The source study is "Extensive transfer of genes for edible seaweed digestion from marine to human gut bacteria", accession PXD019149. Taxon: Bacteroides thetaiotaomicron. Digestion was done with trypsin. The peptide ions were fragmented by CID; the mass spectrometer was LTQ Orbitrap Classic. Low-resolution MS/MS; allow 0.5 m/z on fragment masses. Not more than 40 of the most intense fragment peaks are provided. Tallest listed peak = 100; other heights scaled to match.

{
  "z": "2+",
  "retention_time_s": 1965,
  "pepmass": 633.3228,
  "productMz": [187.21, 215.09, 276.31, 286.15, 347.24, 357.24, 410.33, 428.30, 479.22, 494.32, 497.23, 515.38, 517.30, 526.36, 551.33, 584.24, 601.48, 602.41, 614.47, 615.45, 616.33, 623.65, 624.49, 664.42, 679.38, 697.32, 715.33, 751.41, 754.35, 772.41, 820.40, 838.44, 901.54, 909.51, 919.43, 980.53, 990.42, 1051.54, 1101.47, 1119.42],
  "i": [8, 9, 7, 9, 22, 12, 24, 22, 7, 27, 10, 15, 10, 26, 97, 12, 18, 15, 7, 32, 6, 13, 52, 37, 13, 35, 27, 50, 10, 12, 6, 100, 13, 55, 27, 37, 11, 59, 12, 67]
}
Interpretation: TLAAASSLGM(ox)AEK
Confidence: near certain
Formula: C52H92N14O20S
Error: -1.8 ppm
Intensity explained: 79%
Cleavages seen: 10 of 12
Protein: Large ribosomal subunit protein uL18 (rplR, Q8A492)
Position in protein: 49-61
Species: Bacteroides thetaiotaomicron
Order not fixed by the main ion series: T1-L2, E12-K13
Labelled peaks: 187.21 [a2], 215.09 [b2], 276.31 [y2], 286.15 [b3], 347.24 [y3], 357.24 [b4], 410.33 [b5-H2O], 428.30 [b5], 494.32 [y4], 497.23 [b6-H2O], 515.38 [b6], 517.30 [y11-H2O²⁺], 526.36 [y11²⁺], 551.33 [y5], 602.41 [b7], 624.49 [precursor-H2O²⁺], 664.42 [y6], 715.33 [b8], 751.41 [y7], 772.41 [b9], 820.40 [y8-H2O], 838.44 [y8], 901.54 [b10-H2O], 909.51 [y9], 919.43 [b10], 980.53 [y10], 990.42 [b11], 1051.54 [y11], 1101.47 [b12-H2O]